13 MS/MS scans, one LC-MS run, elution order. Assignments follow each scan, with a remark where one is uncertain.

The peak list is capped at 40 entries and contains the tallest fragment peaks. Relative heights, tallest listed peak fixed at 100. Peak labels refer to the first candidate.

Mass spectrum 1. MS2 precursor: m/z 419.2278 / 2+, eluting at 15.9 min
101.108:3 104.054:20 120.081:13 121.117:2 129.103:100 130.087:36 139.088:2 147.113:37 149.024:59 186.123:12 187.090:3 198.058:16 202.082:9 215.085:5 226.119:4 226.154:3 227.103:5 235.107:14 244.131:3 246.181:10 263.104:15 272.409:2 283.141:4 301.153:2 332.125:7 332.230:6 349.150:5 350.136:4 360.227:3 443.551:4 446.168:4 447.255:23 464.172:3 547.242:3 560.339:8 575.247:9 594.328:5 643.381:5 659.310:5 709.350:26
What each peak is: 101.11 -> a1; 120.08 -> F immonium; 129.10 -> y1-18; 130.09 -> y1-17; 147.11 -> y1; 226.12 -> b2-18; 227.10 -> b2-17; 244.13 -> b2; 246.18 -> y2; 283.14 -> internal SNV-18; 301.15 -> internal SNV; 332.13 -> internal DFS-18; 349.15 -> internal FSN; 350.14 -> internal DFS; 360.23 -> y3; 447.26 -> y4; 575.25 -> b5-17; 594.33 -> y5; 709.35 -> y6
Putative peptide: KDFSNVK [99%]
Intensity explained: 60%
Bonds covered: 6 of 6
Order not fixed by the main ion series: none

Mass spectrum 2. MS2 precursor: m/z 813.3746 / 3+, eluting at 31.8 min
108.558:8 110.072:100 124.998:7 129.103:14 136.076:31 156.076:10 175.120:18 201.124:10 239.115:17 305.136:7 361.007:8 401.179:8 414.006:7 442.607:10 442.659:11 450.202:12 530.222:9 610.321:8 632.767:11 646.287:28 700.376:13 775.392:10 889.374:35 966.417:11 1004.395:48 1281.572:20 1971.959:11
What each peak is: 110.07 -> H immonium; 136.08 -> Y immonium; 175.12 -> y1; 239.12 -> b2; 401.18 -> y3-17; 450.20 -> b8-18(2+); 646.29 -> y5; 889.37 -> y7; 1004.40 -> y8
Putative peptide: HTQYSGKDLQYIDQDNNNER [90%]
Intensity explained: 61%
Bonds covered: 5 of 19
Order not fixed by the main ion series: H1-T2, Q3-I12, Q14-D15, N16-E19

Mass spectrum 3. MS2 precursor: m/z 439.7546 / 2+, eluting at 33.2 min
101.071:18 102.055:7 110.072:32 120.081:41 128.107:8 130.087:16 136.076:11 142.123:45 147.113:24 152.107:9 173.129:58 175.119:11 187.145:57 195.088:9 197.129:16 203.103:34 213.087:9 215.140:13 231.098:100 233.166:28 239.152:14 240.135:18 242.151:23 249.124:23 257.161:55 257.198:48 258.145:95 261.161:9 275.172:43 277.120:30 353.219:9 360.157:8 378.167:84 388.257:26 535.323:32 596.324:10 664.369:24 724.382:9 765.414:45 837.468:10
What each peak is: 101.07 -> Q immonium; 102.06 -> E immonium; 120.08 -> F immonium; 130.09 -> y1-17; 147.11 -> y1; 187.15 -> a2; 197.13 -> b2-18; 215.14 -> b2; 257.16 -> y2-18; 258.15 -> y2-17; 275.17 -> y2; 360.16 -> internal TEF-18; 378.17 -> internal TEF; 388.26 -> y3; 535.32 -> y4; 664.37 -> y5; 765.41 -> y6
Putative peptide: ITEFIQK [99%]
Intensity explained: 52%
Bonds covered: 6 of 6
Order not fixed by the main ion series: none

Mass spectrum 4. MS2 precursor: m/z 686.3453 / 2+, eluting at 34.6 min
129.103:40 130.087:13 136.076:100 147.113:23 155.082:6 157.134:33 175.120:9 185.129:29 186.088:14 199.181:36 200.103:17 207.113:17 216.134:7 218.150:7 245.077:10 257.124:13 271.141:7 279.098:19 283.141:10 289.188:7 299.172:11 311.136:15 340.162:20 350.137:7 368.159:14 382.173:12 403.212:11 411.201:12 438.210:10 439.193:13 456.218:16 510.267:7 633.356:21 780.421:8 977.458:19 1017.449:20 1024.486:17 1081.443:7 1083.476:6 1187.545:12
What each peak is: 129.10 -> y1-18; 130.09 -> y1-17; 136.08 -> Y immonium; 147.11 -> y1; 157.13 -> a2; 185.13 -> b2; 218.15 -> y2; 289.19 -> y3; 350.14 -> internal AYD; 633.36 -> y6; 780.42 -> y7; 1024.49 -> y9; 1187.55 -> y10
Putative peptide: IAYDEFSKEAAK [99%]
Intensity explained: 47%
Bonds covered: 7 of 11
Order not fixed by the main ion series: I1-A2, D4-E5, S7-E9

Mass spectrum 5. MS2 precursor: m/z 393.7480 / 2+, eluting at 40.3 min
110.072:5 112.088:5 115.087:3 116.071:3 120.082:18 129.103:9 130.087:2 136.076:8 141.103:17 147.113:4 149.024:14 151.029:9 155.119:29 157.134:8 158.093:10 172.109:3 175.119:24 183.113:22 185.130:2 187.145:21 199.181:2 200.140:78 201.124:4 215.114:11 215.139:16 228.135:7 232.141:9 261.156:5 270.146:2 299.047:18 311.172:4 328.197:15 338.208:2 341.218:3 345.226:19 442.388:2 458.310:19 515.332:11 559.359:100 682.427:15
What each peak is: 112.09 -> R-17 immonium; 158.09 -> y1-17; 175.12 -> y1; 187.15 -> internal IT-28; 200.14 -> a2; 215.11 -> y2-17; 215.14 -> internal IT; 228.14 -> b2; 232.14 -> y2; 311.17 -> b3-18; 328.20 -> y3-17; 345.23 -> y3; 458.31 -> y4; 559.36 -> y5
Putative peptide: NITILGR [98%]
Intensity explained: 61%
Bonds covered: 5 of 6
Order not fixed by the main ion series: N1-I2

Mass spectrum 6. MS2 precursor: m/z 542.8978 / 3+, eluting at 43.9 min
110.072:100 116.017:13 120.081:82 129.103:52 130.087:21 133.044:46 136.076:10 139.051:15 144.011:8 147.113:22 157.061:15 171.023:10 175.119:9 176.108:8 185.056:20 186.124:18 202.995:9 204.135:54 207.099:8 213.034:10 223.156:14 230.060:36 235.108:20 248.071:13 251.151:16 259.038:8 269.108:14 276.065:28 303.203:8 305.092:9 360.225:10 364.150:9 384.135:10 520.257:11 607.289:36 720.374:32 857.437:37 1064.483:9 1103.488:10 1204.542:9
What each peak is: 110.07 -> H immonium; 120.08 -> F immonium; 129.10 -> y1-18; 130.09 -> y1-17; 133.04 -> a1; 147.11 -> y1; 186.12 -> y2-18; 204.14 -> y2; 223.16 -> internal HL-28; 248.07 -> a2; 251.15 -> internal HL; 269.11 -> internal MH; 276.07 -> b2; 303.20 -> y3; 305.09 -> internal SC[+57.0215]G; 360.23 -> y4; 364.15 -> internal DFT; 384.14 -> internal DMH; 520.26 -> y5; 607.29 -> y6; 720.37 -> y7; 857.44 -> y8; 1103.49 -> y10; 1204.54 -> y11
Putative peptide: C[+57.0215]DFTDMHLSC[+57.0215]GVGK [99%]
Intensity explained: 76%
Bonds covered: 11 of 13
Order not fixed by the main ion series: C1-D2, D5-M6

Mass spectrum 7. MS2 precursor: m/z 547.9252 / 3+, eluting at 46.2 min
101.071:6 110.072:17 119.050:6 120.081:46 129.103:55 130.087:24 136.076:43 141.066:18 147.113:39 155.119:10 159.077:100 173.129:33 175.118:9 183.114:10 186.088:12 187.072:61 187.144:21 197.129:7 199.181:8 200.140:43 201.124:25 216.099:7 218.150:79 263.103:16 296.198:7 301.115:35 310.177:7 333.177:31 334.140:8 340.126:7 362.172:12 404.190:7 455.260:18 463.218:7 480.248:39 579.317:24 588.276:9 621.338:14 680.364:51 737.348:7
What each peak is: 110.07 -> H immonium; 120.08 -> F immonium; 129.10 -> y1-18; 130.09 -> y1-17; 136.08 -> Y immonium; 147.11 -> y1; 183.11 -> y3(2+); 200.14 -> y2-18; 201.12 -> y2-17; 218.15 -> y2; 334.14 -> internal EGF; 340.13 -> internal SDH
Putative peptide: YSDHLFVNDEGFAK [60%]
Probable second peptide in the scan: DANITVFDAK (2+, m/z 547.28): 187.07 -> b2; 301.12 -> b3; 333.18 -> y3; 480.25 -> y4; 579.32 -> y5; 680.36 -> y6

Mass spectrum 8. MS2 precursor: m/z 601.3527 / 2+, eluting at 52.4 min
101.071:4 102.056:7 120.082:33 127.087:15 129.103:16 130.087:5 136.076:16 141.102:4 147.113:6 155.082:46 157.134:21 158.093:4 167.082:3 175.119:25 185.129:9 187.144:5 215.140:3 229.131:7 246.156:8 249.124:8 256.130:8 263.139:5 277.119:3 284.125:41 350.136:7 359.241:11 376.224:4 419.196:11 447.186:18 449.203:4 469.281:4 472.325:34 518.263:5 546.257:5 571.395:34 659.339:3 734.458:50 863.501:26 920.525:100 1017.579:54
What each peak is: 102.06 -> E immonium; 127.09 -> internal PG-28; 136.08 -> Y immonium; 155.08 -> internal PG; 157.13 -> a2; 158.09 -> y1-17; 175.12 -> y1; 185.13 -> b2; 229.13 -> y2-17; 246.16 -> y2; 263.14 -> internal YV; 284.13 -> internal PGE; 350.14 -> internal GEY; 359.24 -> y3; 376.22 -> internal YVL; 447.19 -> internal PGEY; 449.20 -> internal GEYV; 472.33 -> y4; 546.26 -> internal PGEYV; 571.40 -> y5; 659.34 -> internal PGEYVL; 734.46 -> y6; 863.50 -> y7; 920.53 -> y8; 1017.58 -> y9
Putative peptide: LAPGEYVLIAR [99%]
Intensity explained: 82%
Bonds covered: 9 of 10
Order not fixed by the main ion series: L1-A2

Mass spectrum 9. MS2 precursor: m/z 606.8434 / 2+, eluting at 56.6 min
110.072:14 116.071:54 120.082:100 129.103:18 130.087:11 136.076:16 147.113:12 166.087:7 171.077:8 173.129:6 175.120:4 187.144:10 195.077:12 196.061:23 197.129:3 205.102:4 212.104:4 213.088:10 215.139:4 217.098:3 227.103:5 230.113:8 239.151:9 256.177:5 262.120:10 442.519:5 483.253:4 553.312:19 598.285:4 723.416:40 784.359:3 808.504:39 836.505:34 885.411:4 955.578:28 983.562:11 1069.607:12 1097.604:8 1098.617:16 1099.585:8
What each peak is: 116.07 -> y1; 120.08 -> F immonium; 212.10 -> y2-18; 213.09 -> y2-17; 227.10 -> internal PE; 230.11 -> y2; 239.15 -> b2-17; 256.18 -> b2; 262.12 -> internal FN; 553.31 -> b5; 723.42 -> b7; 808.50 -> a8; 836.51 -> b8; 955.58 -> a9; 983.56 -> b9; 1097.60 -> b10
Putative peptide: VRAPEIGLFNP [99%]
Intensity explained: 65%
Bonds covered: 6 of 10
Order not fixed by the main ion series: V1-R2, A3-E5, I6-G7

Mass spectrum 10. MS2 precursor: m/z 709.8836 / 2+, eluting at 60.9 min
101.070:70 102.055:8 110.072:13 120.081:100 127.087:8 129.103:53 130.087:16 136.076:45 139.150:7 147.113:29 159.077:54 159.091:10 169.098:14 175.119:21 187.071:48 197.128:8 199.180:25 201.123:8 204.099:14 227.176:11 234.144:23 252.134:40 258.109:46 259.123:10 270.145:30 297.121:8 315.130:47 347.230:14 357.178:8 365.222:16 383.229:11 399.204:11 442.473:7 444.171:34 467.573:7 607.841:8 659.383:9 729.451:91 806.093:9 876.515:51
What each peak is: 101.07 -> Q immonium; 102.06 -> E immonium; 120.08 -> F immonium; 129.10 -> y1-18; 130.09 -> y1-17; 147.11 -> y1; 159.08 -> a2; 169.10 -> internal PA; 187.07 -> b2; 199.18 -> internal IL-28; 201.12 -> internal LS; 227.18 -> internal IL; 234.14 -> y2; 252.13 -> internal PAT-18; 258.11 -> internal QE; 270.15 -> internal PAT; 297.12 -> b3-18; 315.13 -> b3; 347.23 -> y3; 357.18 -> internal QEV; 365.22 -> y7(2+); 383.23 -> internal PATI; 444.17 -> b4; 607.84 -> y11-18(2+); 729.45 -> y7; 876.52 -> y8
Putative peptide: DAQEVFPATILSK [99%]
Intensity explained: 83%
Bonds covered: 8 of 12
Order not fixed by the main ion series: D1-A2, P7-I10

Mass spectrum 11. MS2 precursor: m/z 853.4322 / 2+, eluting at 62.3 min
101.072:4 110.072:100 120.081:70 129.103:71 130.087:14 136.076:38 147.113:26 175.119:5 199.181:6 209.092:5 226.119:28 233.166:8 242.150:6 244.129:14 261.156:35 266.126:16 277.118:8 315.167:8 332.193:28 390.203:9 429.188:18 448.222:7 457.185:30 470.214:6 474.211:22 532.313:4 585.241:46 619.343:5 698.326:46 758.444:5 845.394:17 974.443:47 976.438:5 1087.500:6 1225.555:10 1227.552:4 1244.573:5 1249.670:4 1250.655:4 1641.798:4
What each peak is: 101.07 -> Q immonium; 110.07 -> H immonium; 120.08 -> F immonium; 129.10 -> y1-18; 130.09 -> y1-17; 147.11 -> y1; 242.15 -> internal QI; 244.13 -> y2-17; 261.16 -> y2; 266.13 -> internal HQ; 277.12 -> internal FE; 315.17 -> y3-17; 332.19 -> y3; 390.20 -> internal IFE; 429.19 -> a4; 457.19 -> b4; 470.21 -> internal GFHQ; 532.31 -> y5; 585.24 -> b5; 619.34 -> y6; 698.33 -> b6; 845.39 -> b7; 974.44 -> b8; 1244.57 -> b11-17; 1249.67 -> y11
Putative peptide: DGFHQIFELSSIANK [99%]
Intensity explained: 80%
Bonds covered: 10 of 14
Order not fixed by the main ion series: D1-H4, S11-I12

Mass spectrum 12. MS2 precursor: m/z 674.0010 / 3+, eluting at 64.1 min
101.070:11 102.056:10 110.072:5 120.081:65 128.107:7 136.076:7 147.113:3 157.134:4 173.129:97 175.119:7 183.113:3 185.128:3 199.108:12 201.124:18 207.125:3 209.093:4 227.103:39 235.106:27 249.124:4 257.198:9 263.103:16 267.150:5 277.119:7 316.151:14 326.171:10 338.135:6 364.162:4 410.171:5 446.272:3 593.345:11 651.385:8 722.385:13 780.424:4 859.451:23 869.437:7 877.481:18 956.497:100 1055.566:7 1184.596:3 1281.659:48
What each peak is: 102.06 -> E immonium; 110.07 -> H immonium; 120.08 -> F immonium; 173.13 -> a2; 175.12 -> y1; 183.11 -> b2-18; 199.11 -> internal EP-28; 201.12 -> b2; 209.09 -> internal EP-18; 227.10 -> internal EP; 235.11 -> internal DF-28; 249.12 -> internal FT; 263.10 -> internal DF; 277.12 -> internal FE; 316.15 -> b3; 326.17 -> internal PEV; 364.16 -> internal PHE; 410.17 -> internal DFF; 446.27 -> y4; 593.35 -> y5; 722.39 -> y6; 859.45 -> y7; 956.50 -> y8; 1055.57 -> y9; 1281.66 -> y11
Putative peptide: TVDFFEPEVPHEFTIGR [99%]
Intensity explained: 85%
Bonds covered: 10 of 16
Order not fixed by the main ion series: T1-V2, F4-E6, P7-E8, T14-G16

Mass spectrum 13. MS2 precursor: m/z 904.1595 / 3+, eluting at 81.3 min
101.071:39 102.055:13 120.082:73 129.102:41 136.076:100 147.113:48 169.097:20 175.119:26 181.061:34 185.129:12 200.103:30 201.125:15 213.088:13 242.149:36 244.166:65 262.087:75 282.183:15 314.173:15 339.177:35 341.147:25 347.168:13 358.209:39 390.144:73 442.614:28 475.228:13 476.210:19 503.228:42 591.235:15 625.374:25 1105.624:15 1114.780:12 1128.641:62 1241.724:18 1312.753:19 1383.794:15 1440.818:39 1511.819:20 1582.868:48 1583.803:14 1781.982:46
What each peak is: 101.07 -> Q immonium; 102.06 -> E immonium; 129.10 -> y1-18; 147.11 -> y1; 200.10 -> internal AAG; 262.09 -> b2; 314.17 -> internal IEA; 390.14 -> b3; 503.23 -> b4; 1128.64 -> y11; 1241.72 -> y12; 1312.75 -> y13; 1383.79 -> y14; 1440.82 -> y15; 1781.98 -> y19
Putative peptide: NM[+15.9949]QLIEALAQAAGAAIGASRPVAETLK [90%]
Intensity explained: 44%
Bonds covered: 10 of 26
Order not fixed by the main ion series: N1-M2, I5-L8, A9-A12, G17-L26
Probable second peptide in the scan: AGLQPGADISIALDC[+57.0215]ASSELFDEGDR (3+, m/z 903.09): 175.12 -> y1; 242.15 -> b3; 347.17 -> y3; 476.21 -> y4; 591.24 -> y5

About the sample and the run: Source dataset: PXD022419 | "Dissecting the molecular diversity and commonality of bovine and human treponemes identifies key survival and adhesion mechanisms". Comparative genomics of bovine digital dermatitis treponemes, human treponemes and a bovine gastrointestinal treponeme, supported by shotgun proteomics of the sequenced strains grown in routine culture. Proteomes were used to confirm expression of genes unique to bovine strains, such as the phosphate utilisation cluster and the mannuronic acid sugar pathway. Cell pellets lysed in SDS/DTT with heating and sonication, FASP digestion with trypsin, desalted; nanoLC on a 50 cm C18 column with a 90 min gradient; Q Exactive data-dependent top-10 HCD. The sample: material: cell pellet. Digestion enzyme: trypsin. Measurements were performed with Q Exactive as the instrument.